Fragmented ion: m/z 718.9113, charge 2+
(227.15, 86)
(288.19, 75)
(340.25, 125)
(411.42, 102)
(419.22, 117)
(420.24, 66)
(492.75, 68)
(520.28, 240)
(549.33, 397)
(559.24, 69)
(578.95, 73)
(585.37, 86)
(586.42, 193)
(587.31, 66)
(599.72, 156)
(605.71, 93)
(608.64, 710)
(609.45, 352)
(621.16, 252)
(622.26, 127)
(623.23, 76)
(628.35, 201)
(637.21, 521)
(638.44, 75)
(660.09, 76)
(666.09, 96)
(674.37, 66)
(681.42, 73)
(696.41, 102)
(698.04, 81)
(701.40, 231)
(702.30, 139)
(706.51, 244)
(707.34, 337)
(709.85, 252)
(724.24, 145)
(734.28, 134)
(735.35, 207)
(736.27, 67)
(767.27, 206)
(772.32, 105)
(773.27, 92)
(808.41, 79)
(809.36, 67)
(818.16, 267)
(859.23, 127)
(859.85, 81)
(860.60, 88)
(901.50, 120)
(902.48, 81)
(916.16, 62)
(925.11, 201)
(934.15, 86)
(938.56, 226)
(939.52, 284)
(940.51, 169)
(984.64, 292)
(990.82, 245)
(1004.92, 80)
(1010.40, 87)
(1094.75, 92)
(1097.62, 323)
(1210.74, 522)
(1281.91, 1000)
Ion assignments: y(2) +AH at 227.15; y(3) +L at 340.25; y(7) at 860.60; y(9) +FS at 1094.75; b(4) at 724.24; b(6) +PY at 984.64; b(7) +L at 1097.62; b(8) +L at 1210.74; b(9) +A at 1281.91; b(3)-H2O at 559.24; b(4)-H2O at 706.51; a(3) at 549.33; a(4) at 696.41; precursor-H2O(2+) at 709.85
Sequences that fit: {"[+229.1629]-IFSFPYLLAH": "99%"}
Mods: a TMT 6/10/11-plex tag on the N-terminus | Chemical formula: C70[13C]4H106N13[15N]O15 | Precursor mass error: +1.0 ppm | Share of listed intensity explained: 32% | Backbone bonds with an ion: 7 of 9 | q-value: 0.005 | Protein: Uncharacterized protein (PAPYR_11333, A0ABQ8U3Z9) | Peptide ends: one end was not made by the enzyme | Order not shown by the fragments: F2-S3, P5-Y6

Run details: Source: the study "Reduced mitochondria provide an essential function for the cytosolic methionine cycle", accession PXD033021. This sample is of Paratrimastix pyriformis origin. The protein sample was treated with trypsin for digestion. MS2 spectra: CID, acquired on Orbitrap Fusion. Fragment tolerance: 0.5 m/z.